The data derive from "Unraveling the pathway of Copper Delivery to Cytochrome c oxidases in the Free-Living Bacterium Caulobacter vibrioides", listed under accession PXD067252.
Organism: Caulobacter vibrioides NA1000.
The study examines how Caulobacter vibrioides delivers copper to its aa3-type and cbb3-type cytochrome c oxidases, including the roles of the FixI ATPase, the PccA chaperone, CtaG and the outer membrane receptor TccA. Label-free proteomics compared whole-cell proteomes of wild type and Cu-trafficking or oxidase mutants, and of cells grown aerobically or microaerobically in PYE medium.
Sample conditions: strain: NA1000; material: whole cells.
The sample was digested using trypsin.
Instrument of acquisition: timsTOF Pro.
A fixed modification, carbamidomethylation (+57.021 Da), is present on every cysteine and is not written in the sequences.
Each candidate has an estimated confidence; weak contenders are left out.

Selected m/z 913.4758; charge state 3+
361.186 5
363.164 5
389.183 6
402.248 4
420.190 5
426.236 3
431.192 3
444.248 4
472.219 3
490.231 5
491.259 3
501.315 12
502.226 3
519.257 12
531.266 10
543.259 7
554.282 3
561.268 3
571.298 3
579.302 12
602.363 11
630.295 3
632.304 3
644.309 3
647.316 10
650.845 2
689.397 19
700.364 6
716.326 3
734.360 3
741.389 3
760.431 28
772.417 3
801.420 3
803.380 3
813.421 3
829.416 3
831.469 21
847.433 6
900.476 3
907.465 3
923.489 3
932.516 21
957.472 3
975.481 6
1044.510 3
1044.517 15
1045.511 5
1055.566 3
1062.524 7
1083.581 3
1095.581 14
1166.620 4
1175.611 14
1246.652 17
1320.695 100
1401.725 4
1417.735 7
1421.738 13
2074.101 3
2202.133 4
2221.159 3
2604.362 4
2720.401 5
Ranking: {"YAQGVQSLQSLAATPGAYTAASTVNLR": "99%"}
Mods: none
Theoretical neutral mass: 2737.4035 Da
Error: +0.8 ppm
Intensity explained: 72%
Bonds covered: 20 of 26
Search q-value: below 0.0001
Taxon: Caulobacter vibrioides
Order taken from the database: Y1-Q3, S7-L8, P15-G16, N25-R27
Marked peaks: 363.164: b3; 389.183: internal PGAY; 402.248: y3; 420.190: b4; 490.231: internal PGAYT; 491.259: a5; 501.315: y4; 502.226: b5-NH3; 519.257: b5; 561.268: internal PGAYTA; 602.363: y5; 630.295: b6-NH3; 647.316: b6; 689.397: y6; 760.431: y7; 829.416: b8-H2O; 831.469: y8; 847.433: b8; 907.465: prec-H2O+++; 932.516: y9; 957.472: b9-H2O; 975.481: b9; 1044.510: b10-H2O; 1062.524: b10; 1095.581: y10; 1166.620: y11; 1175.611: b11; 1246.652: b12; 1320.695: y13; 1421.738: y14; 2074.101: y21-H2O; 2202.133: y22-H2O